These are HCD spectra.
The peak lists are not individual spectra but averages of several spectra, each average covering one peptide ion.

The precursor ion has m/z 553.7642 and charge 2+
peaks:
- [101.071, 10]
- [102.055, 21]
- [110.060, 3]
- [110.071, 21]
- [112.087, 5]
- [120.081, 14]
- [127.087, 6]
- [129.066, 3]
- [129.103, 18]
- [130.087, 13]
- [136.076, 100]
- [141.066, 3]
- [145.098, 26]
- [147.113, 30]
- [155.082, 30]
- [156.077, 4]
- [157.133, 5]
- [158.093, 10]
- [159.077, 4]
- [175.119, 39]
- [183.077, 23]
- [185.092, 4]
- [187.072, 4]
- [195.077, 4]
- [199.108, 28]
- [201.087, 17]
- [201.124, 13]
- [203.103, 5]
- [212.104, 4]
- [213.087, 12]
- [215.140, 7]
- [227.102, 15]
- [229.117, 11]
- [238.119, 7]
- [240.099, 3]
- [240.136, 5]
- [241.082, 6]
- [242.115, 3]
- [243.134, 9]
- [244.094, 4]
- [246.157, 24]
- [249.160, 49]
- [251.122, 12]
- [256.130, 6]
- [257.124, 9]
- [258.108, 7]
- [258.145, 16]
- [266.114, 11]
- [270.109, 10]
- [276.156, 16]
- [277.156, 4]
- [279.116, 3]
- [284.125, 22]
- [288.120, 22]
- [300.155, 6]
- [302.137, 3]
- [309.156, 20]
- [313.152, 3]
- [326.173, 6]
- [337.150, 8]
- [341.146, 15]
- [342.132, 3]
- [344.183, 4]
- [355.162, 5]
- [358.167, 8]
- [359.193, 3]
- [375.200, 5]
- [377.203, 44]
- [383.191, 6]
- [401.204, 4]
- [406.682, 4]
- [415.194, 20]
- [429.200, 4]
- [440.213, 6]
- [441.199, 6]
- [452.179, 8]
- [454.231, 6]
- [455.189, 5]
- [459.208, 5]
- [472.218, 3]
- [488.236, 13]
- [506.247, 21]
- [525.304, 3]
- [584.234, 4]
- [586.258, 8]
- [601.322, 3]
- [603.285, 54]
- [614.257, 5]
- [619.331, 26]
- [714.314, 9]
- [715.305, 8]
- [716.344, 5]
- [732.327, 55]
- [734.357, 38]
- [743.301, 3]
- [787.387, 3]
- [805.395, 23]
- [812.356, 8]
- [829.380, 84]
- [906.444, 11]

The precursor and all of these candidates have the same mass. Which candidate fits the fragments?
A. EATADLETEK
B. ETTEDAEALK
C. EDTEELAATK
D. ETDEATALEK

A, that is, EATADLETEK. How many b and y ions match? 10 for A, 1 for B, 1 for C and 2 for D.

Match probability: 99%
Assignments: a1 (102.055), y1-H2O (129.103), y1-NH3 (130.087), y1 (147.113), b2-H2O (183.077), b2 (201.087), y2-H2O (258.145), internal TAD-H2O (270.109), y2 (276.156), y2 iso1 (277.156), b3-H2O (284.125), internal TAD (288.120), internal ADL (300.155), b3 (302.137), internal LET-H2O (326.173), internal LET (344.183), b4-H2O (355.162), internal DLE (358.167), y3-H2O (359.193), y3 (377.203), internal TADL (401.204), internal ADLE (429.200), internal DLET (459.208), y4-H2O (488.236), y4 (506.247), y5-H2O (601.322), y5 (619.331), y6-H2O (716.344), y6 (734.357), y7-H2O (787.387), y7 (805.395), y8 (906.444)